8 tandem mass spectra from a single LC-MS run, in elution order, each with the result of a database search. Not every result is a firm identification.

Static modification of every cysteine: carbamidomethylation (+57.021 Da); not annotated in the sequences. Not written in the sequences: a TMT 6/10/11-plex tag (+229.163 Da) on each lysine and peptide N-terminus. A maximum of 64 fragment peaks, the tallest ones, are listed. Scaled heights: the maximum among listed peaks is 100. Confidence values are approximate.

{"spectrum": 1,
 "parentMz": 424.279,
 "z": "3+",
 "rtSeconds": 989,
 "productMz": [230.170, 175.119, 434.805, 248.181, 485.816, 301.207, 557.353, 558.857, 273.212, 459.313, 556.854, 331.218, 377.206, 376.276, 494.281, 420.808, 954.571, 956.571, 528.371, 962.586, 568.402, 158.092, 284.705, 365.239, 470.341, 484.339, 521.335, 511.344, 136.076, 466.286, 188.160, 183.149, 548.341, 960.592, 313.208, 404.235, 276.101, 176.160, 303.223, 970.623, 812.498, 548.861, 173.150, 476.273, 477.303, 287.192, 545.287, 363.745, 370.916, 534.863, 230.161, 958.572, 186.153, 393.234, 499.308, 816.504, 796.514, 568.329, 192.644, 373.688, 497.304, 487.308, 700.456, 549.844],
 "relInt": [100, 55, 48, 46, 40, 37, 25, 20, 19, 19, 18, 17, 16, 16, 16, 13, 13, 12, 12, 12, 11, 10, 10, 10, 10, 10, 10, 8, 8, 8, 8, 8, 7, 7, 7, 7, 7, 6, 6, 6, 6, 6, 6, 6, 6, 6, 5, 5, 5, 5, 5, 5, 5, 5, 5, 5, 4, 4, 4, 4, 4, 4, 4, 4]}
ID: APLKVER, probability 70%
Neutral mass: 1269.815 Da
Peak assignments: 158.092 = y1-NH3+, 175.119 = y1+, 230.170 = whole tag, 273.212 = a1+, 301.207 = b1+, 434.805 = b4++, 477.303 = y6-NH3++, 484.339 = b5++, 485.816 = y6++, 511.344 = b3+, 548.861 = b6++, 568.402 = internal PLK, 796.514 = internal PLKVE, 970.623 = y6+

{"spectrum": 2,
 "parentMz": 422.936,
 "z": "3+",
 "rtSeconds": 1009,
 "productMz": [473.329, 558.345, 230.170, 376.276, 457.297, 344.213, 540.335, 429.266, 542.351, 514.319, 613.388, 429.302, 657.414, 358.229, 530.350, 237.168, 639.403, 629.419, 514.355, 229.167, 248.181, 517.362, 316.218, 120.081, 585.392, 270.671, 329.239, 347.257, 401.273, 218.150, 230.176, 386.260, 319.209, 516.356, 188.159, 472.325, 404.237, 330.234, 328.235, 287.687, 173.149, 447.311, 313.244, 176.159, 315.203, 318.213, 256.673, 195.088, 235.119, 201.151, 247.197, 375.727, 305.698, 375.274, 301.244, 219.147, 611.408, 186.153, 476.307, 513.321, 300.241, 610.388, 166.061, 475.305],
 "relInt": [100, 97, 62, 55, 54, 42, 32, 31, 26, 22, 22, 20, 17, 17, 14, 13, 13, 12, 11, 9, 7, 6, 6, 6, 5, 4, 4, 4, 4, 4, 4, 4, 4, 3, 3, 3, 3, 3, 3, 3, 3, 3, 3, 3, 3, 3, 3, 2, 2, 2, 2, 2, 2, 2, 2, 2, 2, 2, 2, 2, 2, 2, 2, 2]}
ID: NLTVHPK, probability 75%
Neutral mass: 1265.786 Da
Peak assignments: 230.170 = whole tag, 235.119 = internal HP, 237.168 = y2++, 305.698 = y3++, 316.218 = a1+, 344.213 = b1+, 376.276 = y1+, 429.302 = a2+, 457.297 = b2+, 473.329 = y2+, 530.350 = a3+, 540.335 = b3-H2O+, 558.345 = b3+, 610.388 = y3+, 629.419 = a4+, 639.403 = b4-H2O+, 657.414 = b4+

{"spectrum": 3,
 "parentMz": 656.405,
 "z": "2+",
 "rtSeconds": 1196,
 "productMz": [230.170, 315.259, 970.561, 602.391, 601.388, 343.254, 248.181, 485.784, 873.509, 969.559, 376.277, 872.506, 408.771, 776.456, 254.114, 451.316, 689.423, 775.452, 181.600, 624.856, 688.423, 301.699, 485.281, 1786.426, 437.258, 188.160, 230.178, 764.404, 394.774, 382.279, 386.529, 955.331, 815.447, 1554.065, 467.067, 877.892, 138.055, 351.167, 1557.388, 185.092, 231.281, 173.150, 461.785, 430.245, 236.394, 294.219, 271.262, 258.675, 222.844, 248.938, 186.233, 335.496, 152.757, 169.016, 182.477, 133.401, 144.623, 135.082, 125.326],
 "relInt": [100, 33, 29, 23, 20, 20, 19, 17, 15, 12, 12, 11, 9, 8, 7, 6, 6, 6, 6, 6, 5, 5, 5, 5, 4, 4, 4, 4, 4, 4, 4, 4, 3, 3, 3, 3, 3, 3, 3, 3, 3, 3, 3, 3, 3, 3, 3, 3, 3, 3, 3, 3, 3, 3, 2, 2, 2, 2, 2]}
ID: LPPSSPQK, probability 90%
Molecular formula: C54[13C]8H104N12[15N]2O16; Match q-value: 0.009; Neutral mass: 1310.795 Da
Peak assignments: 230.170 = whole tag, 315.259 = a1+, 343.254 = b1+, 376.277 = y1+, 485.281 = y7++, 601.388 = y3+, 688.423 = y4+, 775.452 = y5+, 872.506 = y6+, 969.559 = y7+

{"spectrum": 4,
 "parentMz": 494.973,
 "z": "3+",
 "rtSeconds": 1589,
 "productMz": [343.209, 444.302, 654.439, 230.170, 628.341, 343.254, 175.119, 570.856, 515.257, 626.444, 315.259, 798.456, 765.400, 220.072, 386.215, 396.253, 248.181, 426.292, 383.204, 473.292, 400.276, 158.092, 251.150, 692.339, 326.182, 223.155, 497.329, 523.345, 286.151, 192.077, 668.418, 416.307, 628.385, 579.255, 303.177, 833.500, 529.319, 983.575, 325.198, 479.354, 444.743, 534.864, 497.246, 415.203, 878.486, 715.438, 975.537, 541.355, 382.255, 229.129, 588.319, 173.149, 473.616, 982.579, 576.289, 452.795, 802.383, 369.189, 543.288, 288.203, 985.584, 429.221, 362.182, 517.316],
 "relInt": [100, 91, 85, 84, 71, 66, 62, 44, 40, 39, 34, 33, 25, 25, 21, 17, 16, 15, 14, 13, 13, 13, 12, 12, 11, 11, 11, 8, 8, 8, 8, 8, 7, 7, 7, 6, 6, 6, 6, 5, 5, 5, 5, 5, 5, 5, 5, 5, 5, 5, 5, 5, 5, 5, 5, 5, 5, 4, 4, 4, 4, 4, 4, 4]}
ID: LPLDKDPAR, probability 55%
Neutral mass: 1481.897 Da
Peak assignments: 158.092 = y1-NH3+, 175.119 = y1+, 229.129 = y2-NH3+, 230.170 = whole tag, 315.259 = a1+, 325.198 = y3-H2O+, 326.182 = y3-NH3+, 343.209 = y3+, 343.254 = b1+, 570.856 = b6++, 588.319 = internal DKD, 668.418 = b4+, 798.456 = internal PLDKD
Another precursor seems to contribute: LTPLHLEM[Oxidation]QR (3+), giving 303.177 = y2+, 444.302 = b2+, 541.355 = b3+, 579.255 = y4+, 654.439 = b4+, 692.339 = y5+

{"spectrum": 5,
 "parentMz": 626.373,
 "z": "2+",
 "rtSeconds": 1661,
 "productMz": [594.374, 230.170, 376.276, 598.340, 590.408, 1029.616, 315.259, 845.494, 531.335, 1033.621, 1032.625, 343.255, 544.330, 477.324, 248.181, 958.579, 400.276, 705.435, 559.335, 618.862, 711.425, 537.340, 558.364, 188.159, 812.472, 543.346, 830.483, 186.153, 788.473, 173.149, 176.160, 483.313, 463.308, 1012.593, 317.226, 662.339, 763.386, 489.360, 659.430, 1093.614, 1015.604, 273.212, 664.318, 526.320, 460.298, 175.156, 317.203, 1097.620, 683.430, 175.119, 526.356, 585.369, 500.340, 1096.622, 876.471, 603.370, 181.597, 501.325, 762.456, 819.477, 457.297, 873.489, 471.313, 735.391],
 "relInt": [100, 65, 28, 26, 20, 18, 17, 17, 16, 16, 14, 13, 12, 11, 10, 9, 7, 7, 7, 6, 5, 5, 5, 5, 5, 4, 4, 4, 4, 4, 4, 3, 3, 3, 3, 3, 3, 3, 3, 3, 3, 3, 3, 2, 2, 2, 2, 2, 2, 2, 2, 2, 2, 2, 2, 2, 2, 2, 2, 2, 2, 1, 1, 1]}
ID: LGM[Oxidation]DLTK, probability 85%
Molecular formula: C49[13C]8H100N10[15N]2O16S; Neutral mass: 1250.731 Da
Peak assignments: 230.170 = whole tag, 315.259 = a1+, 343.255 = b1+, 376.276 = y1+, 400.276 = b2+, 460.298 = y2-NH3+, 477.324 = y2+, 483.313 = b3-CH4SO+, 590.408 = y3+, 594.374 = p-CH4SO++, 598.340 = b4-CH4SO+, 662.339 = b4+, 705.435 = y4+, 711.425 = b5-CH4SO+, 788.473 = y5-CH4SO+, 812.472 = b6-CH4SO+, 845.494 = y6-CH4SO+, 876.471 = b6+

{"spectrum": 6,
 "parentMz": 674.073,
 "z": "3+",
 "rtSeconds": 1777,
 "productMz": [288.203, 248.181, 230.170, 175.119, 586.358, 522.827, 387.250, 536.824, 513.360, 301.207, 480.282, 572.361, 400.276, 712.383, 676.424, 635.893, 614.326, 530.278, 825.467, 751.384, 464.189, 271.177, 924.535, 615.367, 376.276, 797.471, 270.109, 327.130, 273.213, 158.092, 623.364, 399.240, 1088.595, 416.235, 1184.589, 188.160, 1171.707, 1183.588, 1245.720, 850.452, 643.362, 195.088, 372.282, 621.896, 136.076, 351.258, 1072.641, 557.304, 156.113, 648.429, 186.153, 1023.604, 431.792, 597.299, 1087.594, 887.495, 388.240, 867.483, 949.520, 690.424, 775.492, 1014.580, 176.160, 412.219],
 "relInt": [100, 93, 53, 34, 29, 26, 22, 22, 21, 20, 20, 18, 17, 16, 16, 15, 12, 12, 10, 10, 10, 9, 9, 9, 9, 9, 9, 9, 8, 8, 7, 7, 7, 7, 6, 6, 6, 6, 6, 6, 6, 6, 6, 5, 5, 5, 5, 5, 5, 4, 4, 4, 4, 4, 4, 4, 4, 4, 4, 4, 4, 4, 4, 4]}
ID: AVLYVPGNDEKK, probability 85%
Molecular formula: C84[13C]12H157N18[15N]3O25; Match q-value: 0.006; Neutral mass: 2019.197 Da
Peak assignments: 136.076 = imm. Y, 230.170 = whole tag, 273.213 = a1+, 301.207 = b1+, 372.282 = a2+, 376.276 = y1+, 400.276 = b2+, 431.792 = y3++, 513.360 = b3+, 623.364 = y7++, 648.429 = a4+, 676.424 = b4+, 775.492 = b5+, 1245.720 = y7+

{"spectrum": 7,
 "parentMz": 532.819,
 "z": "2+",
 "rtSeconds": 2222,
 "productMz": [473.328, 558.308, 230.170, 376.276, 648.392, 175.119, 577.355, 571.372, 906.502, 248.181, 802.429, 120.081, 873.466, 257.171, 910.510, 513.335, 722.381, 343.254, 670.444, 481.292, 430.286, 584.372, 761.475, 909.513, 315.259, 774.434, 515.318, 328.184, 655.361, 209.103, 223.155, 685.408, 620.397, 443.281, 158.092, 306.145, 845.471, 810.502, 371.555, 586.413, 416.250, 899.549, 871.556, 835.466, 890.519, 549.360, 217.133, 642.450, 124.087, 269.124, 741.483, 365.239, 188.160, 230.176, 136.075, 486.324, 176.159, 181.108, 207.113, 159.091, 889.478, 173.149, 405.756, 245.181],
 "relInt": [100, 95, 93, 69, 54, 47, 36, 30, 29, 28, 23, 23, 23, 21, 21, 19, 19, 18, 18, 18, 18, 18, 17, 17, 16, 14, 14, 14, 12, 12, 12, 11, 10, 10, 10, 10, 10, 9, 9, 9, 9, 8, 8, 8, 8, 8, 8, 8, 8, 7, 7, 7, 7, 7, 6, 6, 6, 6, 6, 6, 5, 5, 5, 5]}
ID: LSFALER, probability 70%
Neutral mass: 1063.623 Da
Peak assignments: 120.081 = imm. F, 158.092 = y1-NH3+, 175.119 = y1+, 230.170 = whole tag, 306.145 = internal SFA, 315.259 = a1+, 343.254 = b1+, 430.286 = b2+, 549.360 = a3+, 577.355 = b3+, 620.397 = a4+, 648.392 = b4+, 722.381 = y6+, 761.475 = b5+, 890.519 = b6+

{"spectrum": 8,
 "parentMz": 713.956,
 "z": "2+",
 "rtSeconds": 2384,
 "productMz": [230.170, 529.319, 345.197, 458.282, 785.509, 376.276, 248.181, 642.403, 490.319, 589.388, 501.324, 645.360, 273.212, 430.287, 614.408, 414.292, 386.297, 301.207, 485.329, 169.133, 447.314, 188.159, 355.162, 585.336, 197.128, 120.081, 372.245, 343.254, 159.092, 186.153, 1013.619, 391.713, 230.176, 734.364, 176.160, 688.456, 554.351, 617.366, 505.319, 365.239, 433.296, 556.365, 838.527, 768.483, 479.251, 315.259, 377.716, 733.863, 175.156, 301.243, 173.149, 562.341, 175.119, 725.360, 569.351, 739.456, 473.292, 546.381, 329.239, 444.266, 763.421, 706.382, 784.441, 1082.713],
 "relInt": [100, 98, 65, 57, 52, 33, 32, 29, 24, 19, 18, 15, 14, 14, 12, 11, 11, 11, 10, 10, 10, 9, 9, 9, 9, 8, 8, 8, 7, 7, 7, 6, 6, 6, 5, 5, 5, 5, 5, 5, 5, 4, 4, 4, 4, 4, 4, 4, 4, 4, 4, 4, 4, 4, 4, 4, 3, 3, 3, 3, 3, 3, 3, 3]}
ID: DIALLAPQK, probability 25%
Neutral mass: 1425.897 Da
Peak assignments: 230.170 = whole tag, 345.197 = b1+, 376.276 = y1+, 430.287 = a2+, 458.282 = b2+, 501.324 = a3+, 529.319 = b3+, 614.408 = a4+, 642.403 = b4+, 768.483 = y5-NH3+, 785.509 = y5+, 1082.713 = y8+

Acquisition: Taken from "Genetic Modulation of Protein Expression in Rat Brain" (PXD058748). Source species: Rattus norvegicus. The sample: material: whole brain. Digest: trypsin. How were the spectra acquired? On Orbitrap Fusion, using HCD.